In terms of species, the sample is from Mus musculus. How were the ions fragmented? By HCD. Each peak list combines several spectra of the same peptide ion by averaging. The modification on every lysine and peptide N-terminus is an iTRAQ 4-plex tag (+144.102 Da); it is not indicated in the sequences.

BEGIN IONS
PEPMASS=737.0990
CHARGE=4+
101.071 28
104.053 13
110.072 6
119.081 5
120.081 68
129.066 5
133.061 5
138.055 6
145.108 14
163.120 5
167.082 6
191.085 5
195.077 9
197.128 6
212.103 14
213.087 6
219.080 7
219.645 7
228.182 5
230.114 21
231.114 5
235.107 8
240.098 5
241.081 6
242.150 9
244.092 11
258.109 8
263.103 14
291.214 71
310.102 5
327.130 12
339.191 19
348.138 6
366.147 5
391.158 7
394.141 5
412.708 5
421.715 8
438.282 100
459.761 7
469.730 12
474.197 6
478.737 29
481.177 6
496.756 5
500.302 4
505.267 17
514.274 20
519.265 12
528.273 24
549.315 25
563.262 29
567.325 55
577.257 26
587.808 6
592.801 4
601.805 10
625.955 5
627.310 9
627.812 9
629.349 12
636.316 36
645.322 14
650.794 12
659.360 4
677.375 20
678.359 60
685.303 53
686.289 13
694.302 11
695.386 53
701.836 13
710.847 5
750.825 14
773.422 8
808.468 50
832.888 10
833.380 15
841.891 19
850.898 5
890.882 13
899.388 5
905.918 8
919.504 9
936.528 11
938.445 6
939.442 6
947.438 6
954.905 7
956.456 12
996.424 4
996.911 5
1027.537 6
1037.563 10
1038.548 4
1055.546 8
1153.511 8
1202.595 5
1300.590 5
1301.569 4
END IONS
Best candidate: RAGAEGSS(+79.97)NVFSMFDQTQIQEFK 65%; else RAGAEGS(+79.97)SNVFSMFDQTQIQEFK 35%
The doubt is over which residue is modified.
Protein match: Myosin regulatory light chain 11 (Myl11, P97457)
Identified fragments for the leading candidate: 101.07 imm. Q, 104.05 imm. M, 120.08 imm. F, 129.07 AG internal, 145.11 whole tag, 191.09 SM-28 internal, 212.10 QT-18 internal, 219.08 SM internal, 219.65 y2^2, 230.11 QT internal, 231.11 QT internal isotope, 235.11 FS internal, 240.10 QE-18 internal, 242.15 QI internal, 244.09 DQ internal, 258.11 QE internal, 263.10 FD internal, 291.21 y1, 339.19 y4-18^2, 348.14 FSM-18 internal, 366.15 FSM internal, 391.16 FDQ internal, 394.14 MFD internal, 421.72 b8-98^2, 438.28 y2, 459.76 y6-18^2, 478.74 b9-98^2, 481.18 SMFD internal, 500.30 b4, 528.27 b10-98^2, 549.32 y3-18, 567.33 y3, 577.26 b10^2, 601.81 b11-98^2, 629.35 b5, 645.32 b12-98^2, 650.79 b11^2, 677.38 y4-18, 678.36 y4-17, 685.30 b12-18^2, 694.30 b12^2, 695.39 y4, 710.85 b13-98^2, 750.83 b13-18^2, 808.47 y5, 841.89 b15-98^2, 890.88 b15^2, 905.92 b16-98^2, 919.50 y6-17, 936.53 y6, 954.91 b16^2, 956.46 b9-98, 996.42 b17-18^2, 996.91 b17-17^2, 1037.56 y7, 1055.55 b10-98, 1153.51 b10, 1202.60 b11-98, 1300.59 b11